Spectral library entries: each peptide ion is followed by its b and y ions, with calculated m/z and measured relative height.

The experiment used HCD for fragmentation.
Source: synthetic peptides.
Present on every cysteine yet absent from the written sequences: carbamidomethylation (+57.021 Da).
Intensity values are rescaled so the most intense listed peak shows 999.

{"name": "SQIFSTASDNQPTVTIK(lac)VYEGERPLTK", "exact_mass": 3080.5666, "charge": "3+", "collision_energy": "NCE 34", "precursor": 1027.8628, "peaks": [[147.113, 23, "y1"], [216.098, 999, "b2"], [248.160, 22, "y2"], [329.182, 246, "b3"], [458.297, 50, "y4"], [476.250, 23, "b4"], [596.322, 11, "y10++"], [614.398, 57, "y5"], [735.367, 9, "b7"], [743.441, 15, "y6"], [752.922, 12, "y12++"], [800.462, 141, "y7"], [929.505, 71, "y8"], [952.030, 32, "y16++"], [1092.568, 255, "y9"], [1191.637, 164, "y10"], [1391.753, 224, "y11"], [1504.837, 75, "y12"], [1605.885, 195, "y13"], [1704.953, 39, "y14"], [1806.001, 33, "y15"], [1903.053, 165, "y16"]]}

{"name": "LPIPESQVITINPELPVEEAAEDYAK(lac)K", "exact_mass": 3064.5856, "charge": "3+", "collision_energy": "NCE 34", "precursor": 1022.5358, "peaks": [[147.113, 150, "y1"], [211.144, 187, "b2"], [324.228, 83, "b3"], [347.229, 257, "y2"], [418.266, 122, "y3"], [550.324, 52, "b5"], [581.329, 230, "y4"], [696.356, 157, "y5"], [711.343, 154, "y12++"], [765.414, 144, "b7"], [767.885, 38, "y13++"], [825.399, 190, "y6"], [864.483, 499, "b8"], [896.436, 210, "y7"], [967.473, 218, "y8"], [977.567, 287, "b9"], [1078.614, 203, "b10"], [1096.516, 191, "y9"], [1191.698, 101, "b11"], [1225.558, 299, "y10"], [1305.741, 184, "b12"], [1324.627, 88, "y11"], [1421.679, 999, "y12"], [1534.764, 92, "y13"], [1760.859, 70, "y15"]]}

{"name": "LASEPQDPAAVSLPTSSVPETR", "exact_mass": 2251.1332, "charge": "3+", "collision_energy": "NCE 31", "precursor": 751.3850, "peaks": [[175.119, 367, "y1"], [185.128, 18, "b2"], [272.160, 624, "b3"], [276.167, 18, "y2"], [401.203, 999, "b4"], [487.251, 34, "y9++"], [498.256, 33, "b5"], [543.793, 4, "y10++"], [587.309, 7, "y11++"], [601.330, 38, "y5"], [672.362, 5, "y13++"], [688.362, 13, "y6"], [707.880, 20, "y14++"], [756.407, 1, "y15++"], [775.394, 22, "y7"], [876.442, 15, "y8"], [877.950, 3, "y17++"], [909.431, 12, "b9"], [926.476, 11, "y18++"], [973.495, 98, "y9"], [980.468, 37, "b10"], [1034.513, 8, "y20++"], [1086.579, 17, "y10"], [1173.611, 5, "y11"], [1414.754, 21, "y14"]]}

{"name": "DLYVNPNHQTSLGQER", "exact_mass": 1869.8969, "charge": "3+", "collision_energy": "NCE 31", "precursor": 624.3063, "peaks": [[175.119, 273, "y1"], [229.118, 999, "b2"], [301.666, 7, "y5++"], [304.162, 60, "y2"], [345.182, 24, "y6++"], [392.182, 569, "b3"], [395.706, 7, "y7++"], [432.220, 71, "y3"], [459.736, 98, "y8++"], [477.227, 61, "b8++"], [489.242, 322, "y4"], [491.250, 104, "b4"], [528.265, 395, "y9++"], [541.257, 6, "b9++"], [585.286, 230, "y10++"], [591.781, 86, "b10++"], [633.813, 983, "y11++"], [689.358, 262, "y6"], [690.834, 869, "y12++"], [691.839, 282, "b12++"], [740.369, 619, "y13++"], [784.379, 18, "b14++"], [790.405, 434, "y7"], [821.900, 866, "y14++"], [878.442, 36, "y15++"], [918.464, 409, "y8"], [1055.523, 199, "y9"], [1081.506, 3, "b9"], [1169.566, 74, "y10"], [1266.619, 192, "y11"], [1269.586, 10, "b11"], [1380.661, 33, "y12"], [1382.670, 5, "b12"]]}

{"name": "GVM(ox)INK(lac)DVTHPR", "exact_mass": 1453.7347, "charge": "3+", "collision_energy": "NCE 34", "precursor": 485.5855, "peaks": [[157.097, 440, "b2"], [175.119, 452, "y1"], [205.119, 61, "y3++"], [255.643, 39, "y4++"], [272.172, 999, "y2"], [304.133, 276, "b3"], [305.177, 66, "y5++"], [362.690, 38, "y6++"], [409.231, 370, "y3"], [462.749, 173, "y7++"], [510.278, 708, "y4"], [519.770, 310, "y8++"], [576.312, 90, "y9++"], [609.347, 415, "y5"], [649.830, 44, "y10++"], [724.374, 731, "y6"], [924.490, 297, "y7"], [1038.533, 489, "y8"]]}

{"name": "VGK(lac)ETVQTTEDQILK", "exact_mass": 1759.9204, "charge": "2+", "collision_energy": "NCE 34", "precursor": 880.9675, "peaks": [[147.113, 240, "y1"], [157.097, 57, "b2"], [260.197, 271, "y2"], [357.213, 999, "b3"], [373.281, 109, "y3"], [486.256, 226, "b4"], [501.340, 238, "y4"], [587.304, 113, "b5"], [616.366, 252, "y5"], [745.409, 143, "y6"], [814.430, 39, "b7"], [846.457, 251, "y7"], [947.504, 540, "y8"], [1075.563, 461, "y9"], [1174.631, 372, "y10"], [1275.679, 566, "y11"], [1404.722, 329, "y12"]]}

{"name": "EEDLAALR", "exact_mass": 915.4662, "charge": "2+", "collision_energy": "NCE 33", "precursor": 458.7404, "peaks": [[175.119, 334, "y1"], [215.642, 4, "y4++"], [259.092, 34, "b2"], [272.184, 8, "y5++"], [288.203, 139, "y2"], [359.240, 454, "y3"], [374.119, 23, "b3"], [430.277, 999, "y4"], [543.361, 303, "y5"], [658.388, 437, "y6"], [787.431, 46, "y7"]]}

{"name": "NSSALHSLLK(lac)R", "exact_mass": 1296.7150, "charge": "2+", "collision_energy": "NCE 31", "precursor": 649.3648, "peaks": [[175.119, 490, "y1"], [202.082, 287, "b2"], [289.114, 60, "b3"], [360.151, 237, "b4"], [375.235, 140, "y2"], [413.251, 518, "y6++"], [462.251, 19, "b9++"], [469.793, 208, "y7++"], [473.235, 65, "b5"], [488.319, 165, "y3"], [505.311, 133, "y8++"], [548.827, 366, "y9++"], [592.343, 294, "y10++"], [601.403, 170, "y4"], [610.294, 162, "b6"], [688.435, 916, "y5"], [697.326, 37, "b7"], [810.410, 58, "b8"], [825.494, 999, "y6"], [923.495, 99, "b9"], [938.578, 290, "y7"], [1009.615, 274, "y8"], [1096.647, 188, "y9"], [1123.611, 37, "b10"], [1183.679, 8, "y10"]]}

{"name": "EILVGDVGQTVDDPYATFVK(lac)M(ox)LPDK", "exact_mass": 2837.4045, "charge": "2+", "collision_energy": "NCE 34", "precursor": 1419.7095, "peaks": [[147.113, 234, "y1"], [243.134, 999, "b2"], [356.218, 829, "b3"], [359.193, 806, "y3"], [472.277, 363, "y4"], [619.312, 283, "y5"], [819.428, 304, "y6"], [1497.766, 310, "y12"]]}

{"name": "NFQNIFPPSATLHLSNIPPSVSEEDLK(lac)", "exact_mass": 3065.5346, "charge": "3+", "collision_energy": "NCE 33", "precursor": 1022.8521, "peaks": [[110.071, 122, "y1++"], [262.119, 156, "b2"], [390.177, 301, "b3"], [504.220, 252, "b4"], [576.288, 48, "y4"], [586.788, 55, "y10++"], [617.304, 216, "b5"], [705.330, 44, "y5"], [792.362, 150, "y6"], [891.431, 41, "y7"], [978.463, 65, "y8"], [1075.515, 144, "y9"], [1152.092, 390, "y21++"], [1172.568, 999, "y10"], [1225.626, 173, "y22++"], [1486.727, 124, "y13"], [1599.811, 74, "y14"], [1736.870, 48, "y15"]]}

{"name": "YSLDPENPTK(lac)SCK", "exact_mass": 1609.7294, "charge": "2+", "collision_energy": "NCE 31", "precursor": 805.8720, "peaks": [[147.113, 184, "y1"], [251.103, 999, "b2"], [364.187, 33, "b3"], [396.700, 32, "y6++"], [479.214, 517, "b4"], [576.266, 19, "b5"], [594.292, 14, "y4"], [609.288, 6, "b10++"], [695.339, 86, "y5"], [705.309, 13, "b6"], [732.819, 74, "b12++"], [819.352, 96, "b7"], [1017.452, 113, "b9"], [1035.478, 16, "y8"]]}